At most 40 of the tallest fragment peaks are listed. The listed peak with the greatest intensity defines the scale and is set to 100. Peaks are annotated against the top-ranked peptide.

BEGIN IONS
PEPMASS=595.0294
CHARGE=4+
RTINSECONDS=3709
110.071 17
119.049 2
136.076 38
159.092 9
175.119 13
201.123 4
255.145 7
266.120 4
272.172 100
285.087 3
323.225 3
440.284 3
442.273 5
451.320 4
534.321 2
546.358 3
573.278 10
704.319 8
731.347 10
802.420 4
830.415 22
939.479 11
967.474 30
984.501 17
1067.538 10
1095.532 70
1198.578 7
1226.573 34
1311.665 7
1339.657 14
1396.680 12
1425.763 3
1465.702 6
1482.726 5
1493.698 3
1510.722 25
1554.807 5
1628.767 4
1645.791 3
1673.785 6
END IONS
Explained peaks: 110.071 [imm(H)], 136.076 [imm(Y)], 159.092 [imm(W)], 175.119 [y1], 255.145 [y2-NH3], 272.172 [y2], 442.273 [b1], 573.278 [y4], 704.319 [y5], 731.347 [b3], 802.420 [a4], 830.415 [b4], 939.479 [a5], 967.474 [b5], 1067.538 [a6], 1095.532 [b6], 1198.578 [a7], 1226.573 [b7], 1311.665 [a8], 1339.657 [b8], 1396.680 [b9], 1482.726 [a10], 1493.698 [b10-NH3], 1510.722 [b10], 1645.791 [a11], 1673.785 [b11]
Top hit: [TMTpro]-HC[Carbamidomethyl]EVHQMIGNYMWDPR
Certainty: very strong
Modifications: a TMTpro tag on the N-terminus and carbamidomethylation on C2
Precursor mass error: -0.1 ppm
Backbone bonds with an ion: 13 of 15
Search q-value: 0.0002
Source protein: Glycerophosphocholine cholinephosphodiesterase ENPP6 (Enpp6, B0BND0)
Residues: 83-98
Observed mass: 2376.088 Da
Stretches of unproven order: C2-E3, W13-D14

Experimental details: The sample is from Rattus norvegicus. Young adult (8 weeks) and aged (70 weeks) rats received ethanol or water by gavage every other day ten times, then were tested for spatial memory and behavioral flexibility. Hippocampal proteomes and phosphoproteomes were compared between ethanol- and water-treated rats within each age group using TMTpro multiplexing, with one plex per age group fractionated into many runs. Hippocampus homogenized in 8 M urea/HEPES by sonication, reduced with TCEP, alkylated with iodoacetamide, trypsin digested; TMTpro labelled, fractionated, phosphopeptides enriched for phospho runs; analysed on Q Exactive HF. Digestion enzyme: trypsin. Spectra from Q Exactive HF.